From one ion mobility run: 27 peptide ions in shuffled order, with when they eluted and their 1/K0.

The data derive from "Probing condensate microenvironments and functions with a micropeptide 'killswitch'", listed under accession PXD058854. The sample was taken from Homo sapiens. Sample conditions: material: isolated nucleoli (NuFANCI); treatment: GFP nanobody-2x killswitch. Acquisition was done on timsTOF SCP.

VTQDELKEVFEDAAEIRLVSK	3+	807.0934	51.7	1.053
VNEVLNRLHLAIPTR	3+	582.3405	39.9	0.839
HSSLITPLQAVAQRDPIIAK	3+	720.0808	42.7	0.985
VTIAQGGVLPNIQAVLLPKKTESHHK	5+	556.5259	43.6	0.875
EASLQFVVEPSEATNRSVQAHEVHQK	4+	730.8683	30.8	0.972
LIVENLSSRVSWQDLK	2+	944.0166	42.9	1.215
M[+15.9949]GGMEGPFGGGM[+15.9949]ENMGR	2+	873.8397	29.7	1.047
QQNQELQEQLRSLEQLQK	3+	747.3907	40.0	0.987
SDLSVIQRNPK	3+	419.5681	19.4	0.725
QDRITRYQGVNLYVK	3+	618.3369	27.4	0.924
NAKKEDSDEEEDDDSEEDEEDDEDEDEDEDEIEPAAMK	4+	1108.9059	24.4	0.943
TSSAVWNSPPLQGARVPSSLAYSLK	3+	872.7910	45.1	1.013
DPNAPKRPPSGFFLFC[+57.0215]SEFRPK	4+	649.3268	43.2	0.958
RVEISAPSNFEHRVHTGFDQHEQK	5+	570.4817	25.7	0.868
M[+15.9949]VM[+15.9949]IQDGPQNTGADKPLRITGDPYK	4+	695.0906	29.5	0.947
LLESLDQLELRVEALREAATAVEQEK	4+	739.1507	59.5	0.965
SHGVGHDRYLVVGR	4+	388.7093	17.0	0.744
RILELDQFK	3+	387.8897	33.3	0.663
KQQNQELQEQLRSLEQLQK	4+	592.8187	36.6	0.808
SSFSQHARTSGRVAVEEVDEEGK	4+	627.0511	19.4	0.896
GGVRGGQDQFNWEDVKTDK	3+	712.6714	26.6	0.941
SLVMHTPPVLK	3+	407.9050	31.6	0.746
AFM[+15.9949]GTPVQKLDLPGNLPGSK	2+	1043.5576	39.9	1.229
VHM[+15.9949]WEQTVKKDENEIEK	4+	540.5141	21.0	0.810
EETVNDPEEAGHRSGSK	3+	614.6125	11.3	0.810
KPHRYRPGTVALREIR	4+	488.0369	16.1	0.804
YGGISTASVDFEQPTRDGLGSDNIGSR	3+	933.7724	37.8	1.002